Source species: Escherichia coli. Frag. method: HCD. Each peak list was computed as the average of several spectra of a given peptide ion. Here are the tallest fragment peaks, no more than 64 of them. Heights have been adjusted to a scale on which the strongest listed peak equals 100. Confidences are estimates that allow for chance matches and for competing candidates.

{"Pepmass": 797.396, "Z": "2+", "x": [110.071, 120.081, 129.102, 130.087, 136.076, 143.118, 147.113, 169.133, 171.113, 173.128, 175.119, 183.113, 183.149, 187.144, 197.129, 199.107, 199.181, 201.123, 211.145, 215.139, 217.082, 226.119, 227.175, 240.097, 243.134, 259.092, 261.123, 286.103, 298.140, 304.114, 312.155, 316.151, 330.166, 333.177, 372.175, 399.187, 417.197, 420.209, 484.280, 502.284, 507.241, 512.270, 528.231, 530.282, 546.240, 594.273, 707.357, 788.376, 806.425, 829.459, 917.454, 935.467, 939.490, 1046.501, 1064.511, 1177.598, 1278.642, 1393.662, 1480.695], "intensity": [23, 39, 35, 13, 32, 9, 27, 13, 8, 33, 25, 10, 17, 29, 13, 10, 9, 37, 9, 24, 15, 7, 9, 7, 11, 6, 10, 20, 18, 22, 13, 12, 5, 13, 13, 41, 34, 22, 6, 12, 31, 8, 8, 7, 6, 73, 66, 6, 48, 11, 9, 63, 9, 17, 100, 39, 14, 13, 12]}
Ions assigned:
147.113,y1
333.177,y3
420.209,y4
507.241,y5
594.273,y6
707.357,y7
806.425,y8
935.467,y9
1064.511,y10
1177.598,y11
1278.642,y12
1393.662,y13
1480.695,y14
201.123,b2
316.151,b3
417.197,b4
530.282,b5
129.102,y1-H2O
130.087,y1-NH3
917.454,y9-H2O
1046.501,y10-H2O
183.113,b2-H2O
298.140,b3-H2O
399.187,b4-H2O
512.270,b5-H2O
173.128,a2
502.284,a5
187.144,internal TL-CO
197.129,internal TL-H2O
215.139,internal TL
217.082,internal DT
243.134,internal LE
259.092,internal EE
286.103,internal SDT-H2O
304.114,internal SDT
312.155,internal DTL-H2O
330.166,internal DTL
372.175,internal LEE
Sequence: LSDTLEEVLSSSGEK
Probability correct: 99%
Formula: C66H112N16O29 | Theoretical neutral mass: 1592.7781 Da | Share of listed intensity explained: 78% | Protein: Uncharacterized protein YqjD (yqjD, P64581) | Protein positions: 17-31 | Taxon: Escherichia coli | Residues the ladder does not order: G13-E14